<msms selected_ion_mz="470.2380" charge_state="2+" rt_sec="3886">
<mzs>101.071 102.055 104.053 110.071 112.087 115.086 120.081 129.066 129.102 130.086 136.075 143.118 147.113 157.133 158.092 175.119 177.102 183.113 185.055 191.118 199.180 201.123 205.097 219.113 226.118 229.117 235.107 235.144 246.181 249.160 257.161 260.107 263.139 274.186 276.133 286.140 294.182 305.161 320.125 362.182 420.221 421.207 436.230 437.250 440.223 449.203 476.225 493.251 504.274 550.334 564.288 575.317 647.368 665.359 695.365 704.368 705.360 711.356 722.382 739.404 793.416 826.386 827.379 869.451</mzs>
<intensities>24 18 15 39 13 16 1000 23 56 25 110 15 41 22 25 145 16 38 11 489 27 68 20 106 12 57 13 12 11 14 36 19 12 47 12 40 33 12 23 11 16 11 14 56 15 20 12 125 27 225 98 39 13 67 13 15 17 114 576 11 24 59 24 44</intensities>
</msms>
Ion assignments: 175.119 y1, 436.230 y4, 493.251 y5, 564.288 y6, 711.356 y7, 826.386 y8, 229.117 b2, 158.092 y1-NH3, 305.161 y2-NH3, 362.182 y3-NH3, 476.225 y5-NH3, 201.123 a2, 276.133 internal FAG, 112.087 R-NH3 immonium, 120.081 F immonium
Match: LDFAGGGFR, 99%
PTMs: none | Formula: C43H62N12O12 | Calculated monoisotopic mass: 938.4610 Da | Error: +0.5 ppm | Share of listed intensity explained: 41% | Bond coverage: 6 of 8 | Protein: prephenate dehydrogenase (tyrA, Q1LQH2) | Location: 218-226 | Residues whose order the peaks leave open: G6-F8

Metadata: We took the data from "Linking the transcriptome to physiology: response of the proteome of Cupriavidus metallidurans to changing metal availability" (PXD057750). This one is from Cupriavidus metallidurans CH34. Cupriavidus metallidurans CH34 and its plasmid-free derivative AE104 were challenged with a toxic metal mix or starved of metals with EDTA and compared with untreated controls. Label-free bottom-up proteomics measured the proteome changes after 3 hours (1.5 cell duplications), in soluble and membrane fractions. The peptides result from digestion with trypsin. Instrument: Orbitrap Exploris 480; fragmentation: HCD.